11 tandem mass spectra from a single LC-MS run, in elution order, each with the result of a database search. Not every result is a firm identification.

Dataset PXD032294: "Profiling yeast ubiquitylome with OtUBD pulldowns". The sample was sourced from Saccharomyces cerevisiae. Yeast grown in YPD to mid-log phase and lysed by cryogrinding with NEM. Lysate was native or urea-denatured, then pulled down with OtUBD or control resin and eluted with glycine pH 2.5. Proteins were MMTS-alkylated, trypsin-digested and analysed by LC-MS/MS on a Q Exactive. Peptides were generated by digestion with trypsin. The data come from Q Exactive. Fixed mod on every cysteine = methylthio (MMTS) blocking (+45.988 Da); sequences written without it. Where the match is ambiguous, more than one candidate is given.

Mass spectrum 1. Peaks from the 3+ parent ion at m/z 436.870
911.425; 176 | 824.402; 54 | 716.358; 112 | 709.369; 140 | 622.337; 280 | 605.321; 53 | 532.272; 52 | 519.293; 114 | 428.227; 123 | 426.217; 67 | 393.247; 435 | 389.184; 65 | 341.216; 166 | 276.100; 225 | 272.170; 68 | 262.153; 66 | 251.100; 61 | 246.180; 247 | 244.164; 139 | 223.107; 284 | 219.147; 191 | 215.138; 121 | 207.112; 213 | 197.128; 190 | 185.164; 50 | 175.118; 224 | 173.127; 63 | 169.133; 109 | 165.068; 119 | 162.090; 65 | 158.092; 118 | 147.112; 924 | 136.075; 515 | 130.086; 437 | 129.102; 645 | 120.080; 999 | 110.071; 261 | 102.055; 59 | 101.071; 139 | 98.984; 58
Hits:
1. FSYSDSPVNHR, 0.99
Species: Saccharomyces cerevisiae
Peak annotations: 110.071 is imm. H, 120.080 is imm. F, 136.075 is imm. Y, 158.092 is y1-17, 175.118 is y1, 207.112 is a2, 426.217 is y3, 622.337 is y5, 709.369 is y6, 824.402 is y7, 911.425 is y8

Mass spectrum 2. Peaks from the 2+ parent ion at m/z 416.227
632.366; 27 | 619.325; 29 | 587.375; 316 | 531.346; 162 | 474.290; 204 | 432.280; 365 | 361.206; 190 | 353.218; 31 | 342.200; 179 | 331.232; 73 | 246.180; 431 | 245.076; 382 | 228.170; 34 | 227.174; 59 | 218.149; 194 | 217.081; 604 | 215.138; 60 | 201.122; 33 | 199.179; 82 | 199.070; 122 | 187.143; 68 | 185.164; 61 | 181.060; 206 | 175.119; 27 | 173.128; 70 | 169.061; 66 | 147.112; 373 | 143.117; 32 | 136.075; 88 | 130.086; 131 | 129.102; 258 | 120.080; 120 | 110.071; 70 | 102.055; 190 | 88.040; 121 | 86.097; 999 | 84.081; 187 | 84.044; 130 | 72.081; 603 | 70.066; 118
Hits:
1. DELIDVK, 0.99
Species: Saccharomyces cerevisiae
Peak annotations: 72.081 is imm. V, 84.044 is imm. E-18, 84.081 is imm. K-17, 86.097 is imm. L/I, 88.040 is a1, 102.055 is imm. E, 129.102 is y1-18, 130.086 is y1-17, 147.112 is y1, 199.179 is internal LI-28, 217.081 is a2, 227.174 is internal LI, 228.170 is y2-18, 245.076 is b2, 246.180 is y2, 342.200 is internal LID, 361.206 is y3, 474.290 is y4, 587.375 is y5

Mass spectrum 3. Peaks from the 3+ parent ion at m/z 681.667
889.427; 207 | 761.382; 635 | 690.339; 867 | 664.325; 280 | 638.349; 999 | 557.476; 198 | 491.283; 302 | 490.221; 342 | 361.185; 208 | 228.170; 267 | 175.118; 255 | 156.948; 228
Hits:
1. KVPNNWQTGEQASLEEGR, 0.90
Species: Saccharomyces cerevisiae
Peak annotations: 175.118 is y1, 228.170 is b2, 361.185 is y3, 490.221 is y4, 690.339 is y6, 761.382 is y7, 889.427 is y8

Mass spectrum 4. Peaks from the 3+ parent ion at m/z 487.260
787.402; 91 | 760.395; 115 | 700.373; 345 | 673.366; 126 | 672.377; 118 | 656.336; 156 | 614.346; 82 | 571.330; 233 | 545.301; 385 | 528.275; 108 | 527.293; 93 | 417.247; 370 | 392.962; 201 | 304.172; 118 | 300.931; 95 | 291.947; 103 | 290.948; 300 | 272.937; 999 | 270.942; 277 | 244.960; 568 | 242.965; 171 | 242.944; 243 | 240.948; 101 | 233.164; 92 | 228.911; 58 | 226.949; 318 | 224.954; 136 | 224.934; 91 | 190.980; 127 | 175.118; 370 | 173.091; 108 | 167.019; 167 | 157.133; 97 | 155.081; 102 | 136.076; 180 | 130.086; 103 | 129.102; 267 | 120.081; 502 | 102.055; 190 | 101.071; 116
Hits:
1. FRLPGESQQIER, 0.99
Peak annotations: 101.071 is imm. Q, 102.055 is imm. E, 120.081 is imm. F, 175.118 is y1, 304.172 is b2, 417.247 is y3, 527.293 is y4-18, 528.275 is y4-17, 545.301 is y4, 571.330 is b5, 656.336 is y5-17, 672.377 is a6, 673.366 is y5, 700.373 is b6, 760.395 is y6, 787.402 is b7

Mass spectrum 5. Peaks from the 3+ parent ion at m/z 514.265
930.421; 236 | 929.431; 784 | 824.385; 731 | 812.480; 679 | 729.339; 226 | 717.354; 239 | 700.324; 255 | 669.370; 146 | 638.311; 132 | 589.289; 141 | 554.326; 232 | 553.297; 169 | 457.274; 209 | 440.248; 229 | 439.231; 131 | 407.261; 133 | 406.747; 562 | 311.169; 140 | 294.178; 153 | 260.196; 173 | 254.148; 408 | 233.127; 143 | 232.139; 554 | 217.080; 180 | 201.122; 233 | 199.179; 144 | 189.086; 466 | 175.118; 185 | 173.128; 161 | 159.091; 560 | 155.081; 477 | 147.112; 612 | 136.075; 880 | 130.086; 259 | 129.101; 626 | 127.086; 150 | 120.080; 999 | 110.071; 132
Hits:
1. KTLNPYWNETFK, 0.99
Species: Saccharomyces cerevisiae
Peak annotations: 120.080 is imm. F, 129.101 is y1-18, 130.086 is y1-17, 136.075 is imm. Y, 147.112 is y1, 159.091 is imm. W, 294.178 is y2, 440.248 is b4-17, 457.274 is b4, 554.326 is b5, 638.311 is y5, 824.385 is y6

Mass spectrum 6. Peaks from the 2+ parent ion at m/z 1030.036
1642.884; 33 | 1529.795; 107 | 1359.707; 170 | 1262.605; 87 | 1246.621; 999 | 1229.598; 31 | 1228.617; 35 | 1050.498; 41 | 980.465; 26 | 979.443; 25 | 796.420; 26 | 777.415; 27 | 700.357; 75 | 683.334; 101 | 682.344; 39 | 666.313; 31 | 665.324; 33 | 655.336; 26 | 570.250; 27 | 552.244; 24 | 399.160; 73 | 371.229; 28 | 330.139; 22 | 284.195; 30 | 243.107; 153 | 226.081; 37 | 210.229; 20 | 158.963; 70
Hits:
1. NQSSLGLIPVASATSNTSSPK, 0.90
Species: Saccharomyces cerevisiae
Peak annotations: 226.081 is b2-17, 243.107 is b2, 284.195 is internal LGL, 330.139 is b3, 371.229 is internal SLGL, 399.160 is b4-18, 570.250 is b6-17, 682.344 is b7-18, 683.334 is b7-17, 700.357 is b7, 796.420 is b8-17, 1050.498 is y11, 1228.617 is y13-18, 1229.598 is y13-17, 1246.621 is y13, 1359.707 is y14, 1529.795 is y16, 1642.884 is y17

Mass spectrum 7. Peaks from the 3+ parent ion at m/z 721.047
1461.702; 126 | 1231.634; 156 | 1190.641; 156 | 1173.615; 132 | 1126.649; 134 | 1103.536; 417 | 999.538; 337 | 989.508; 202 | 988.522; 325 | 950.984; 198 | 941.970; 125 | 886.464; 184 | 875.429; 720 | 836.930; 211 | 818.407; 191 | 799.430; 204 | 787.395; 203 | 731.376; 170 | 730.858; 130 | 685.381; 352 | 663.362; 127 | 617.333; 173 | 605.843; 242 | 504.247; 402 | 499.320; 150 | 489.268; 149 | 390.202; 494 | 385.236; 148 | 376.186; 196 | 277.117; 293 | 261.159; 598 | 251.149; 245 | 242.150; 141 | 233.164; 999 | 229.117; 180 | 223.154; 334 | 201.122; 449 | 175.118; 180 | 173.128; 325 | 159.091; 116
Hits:
1. IFEVVLNDKDIGSNINQSR, 0.99
Species: Saccharomyces cerevisiae
Peak annotations: 175.118 is y1, 201.122 is internal EV-28, 229.117 is internal EV, 233.164 is a2, 261.159 is b2, 277.117 is internal FE, 376.186 is internal FEV, 390.202 is b3, 489.268 is b4, 504.247 is y4, 617.333 is y5, 663.362 is b12-18^2, 730.858 is y13^2, 731.376 is y6, 787.395 is y14^2, 818.407 is y7, 836.930 is y15^2, 875.429 is y8, 886.464 is b16^2, 941.970 is b17-17^2, 950.984 is y17^2, 988.522 is y9, 1103.536 is y10, 1173.615 is b10, 1231.634 is y11

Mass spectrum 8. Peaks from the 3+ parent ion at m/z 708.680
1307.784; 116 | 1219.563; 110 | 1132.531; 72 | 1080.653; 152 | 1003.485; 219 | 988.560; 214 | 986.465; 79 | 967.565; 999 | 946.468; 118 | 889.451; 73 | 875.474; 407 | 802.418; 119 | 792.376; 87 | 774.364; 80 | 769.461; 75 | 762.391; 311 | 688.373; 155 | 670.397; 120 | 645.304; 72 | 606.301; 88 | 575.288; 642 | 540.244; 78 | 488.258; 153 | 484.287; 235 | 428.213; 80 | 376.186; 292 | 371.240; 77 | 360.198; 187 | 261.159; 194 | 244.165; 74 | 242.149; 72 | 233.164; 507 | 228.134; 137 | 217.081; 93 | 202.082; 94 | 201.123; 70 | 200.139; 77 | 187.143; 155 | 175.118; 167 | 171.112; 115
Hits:
1. FLDLSSEISEGGSNLSQGQR, 0.99
Species: Saccharomyces cerevisiae
Peak annotations: 175.118 is y1, 200.139 is internal NL-28, 201.123 is internal LS, 202.082 is internal SN, 217.081 is internal SE, 228.134 is internal NL, 233.164 is a2, 261.159 is b2, 360.198 is y3, 376.186 is b3, 488.258 is y4, 575.288 is y5, 688.373 is y6, 774.364 is b7-18, 792.376 is b7, 802.418 is y7, 889.451 is y8, 946.468 is y9, 986.465 is y10-17, 1003.485 is y10, 1132.531 is y11, 1219.563 is y12

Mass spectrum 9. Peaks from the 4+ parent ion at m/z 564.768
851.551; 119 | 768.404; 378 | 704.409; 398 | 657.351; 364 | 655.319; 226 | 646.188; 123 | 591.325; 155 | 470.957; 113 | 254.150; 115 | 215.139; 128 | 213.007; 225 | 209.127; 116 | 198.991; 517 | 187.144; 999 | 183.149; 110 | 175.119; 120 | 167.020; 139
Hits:
1. KIEGASASPICCHVLGIYM[Oxidation]R, 0.60
Peak annotations: 175.119 is y1, 591.325 is y5-64, 655.319 is y5, 657.351 is b7, 704.409 is y6-64, 768.404 is y6

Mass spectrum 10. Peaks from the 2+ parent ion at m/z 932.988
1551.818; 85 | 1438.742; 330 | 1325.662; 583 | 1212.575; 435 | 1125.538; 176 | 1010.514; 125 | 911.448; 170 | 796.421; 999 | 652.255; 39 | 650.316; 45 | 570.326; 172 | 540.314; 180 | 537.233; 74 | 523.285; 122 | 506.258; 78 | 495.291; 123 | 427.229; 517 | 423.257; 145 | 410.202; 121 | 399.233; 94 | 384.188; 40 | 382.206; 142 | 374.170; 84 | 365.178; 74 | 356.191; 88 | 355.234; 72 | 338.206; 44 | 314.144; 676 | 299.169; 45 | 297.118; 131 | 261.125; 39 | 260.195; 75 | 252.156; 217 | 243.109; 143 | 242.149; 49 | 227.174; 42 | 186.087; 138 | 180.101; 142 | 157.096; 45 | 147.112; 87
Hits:
1. ANQLILSDVDPEFYLK, 0.99
Species: Saccharomyces cerevisiae
Peak annotations: 147.112 is y1, 186.087 is b2, 227.174 is internal LI, 242.149 is internal QL, 243.109 is internal NQ, 260.195 is y2, 297.118 is b3-17, 314.144 is b3, 355.234 is internal QLI, 356.191 is internal NQL, 374.170 is internal PEF, 399.233 is a4, 410.202 is b4-17, 423.257 is y3, 427.229 is b4, 523.285 is b5-17, 537.233 is internal PEFY, 540.314 is b5, 570.326 is y4, 650.316 is internal PEFYL, 796.421 is y6, 911.448 is y7, 1010.514 is y8, 1125.538 is y9, 1212.575 is y10, 1325.662 is y11, 1438.742 is y12, 1551.818 is y13

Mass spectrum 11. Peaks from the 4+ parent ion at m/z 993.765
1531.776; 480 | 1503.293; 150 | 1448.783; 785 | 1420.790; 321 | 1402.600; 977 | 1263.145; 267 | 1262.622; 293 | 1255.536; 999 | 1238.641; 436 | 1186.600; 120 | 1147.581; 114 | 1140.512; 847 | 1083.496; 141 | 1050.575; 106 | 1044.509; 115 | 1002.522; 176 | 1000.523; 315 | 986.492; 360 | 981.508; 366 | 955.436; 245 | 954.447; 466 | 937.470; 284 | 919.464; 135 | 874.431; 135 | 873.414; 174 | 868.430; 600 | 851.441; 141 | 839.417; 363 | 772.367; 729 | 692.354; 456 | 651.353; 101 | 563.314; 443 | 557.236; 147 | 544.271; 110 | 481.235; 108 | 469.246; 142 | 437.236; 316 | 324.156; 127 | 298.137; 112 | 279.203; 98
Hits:
1. RISFFAQSLSTPIPEPLPVDNMPTFTVLTPHYAER, 0.90
Peak annotations: 437.236 is internal PIPE, 469.246 is b8^2, 557.236 is internal PVDNM, 651.353 is b5, 772.367 is y6, 873.414 is y7, 919.464 is b8-18, 937.470 is b8, 986.492 is y8, 1044.509 is y18^2, 1050.575 is b9, 1186.600 is y10, 1238.641 is b11, 1262.622 is y22^2, 1420.790 is a13, 1448.783 is b13, 1531.776 is y13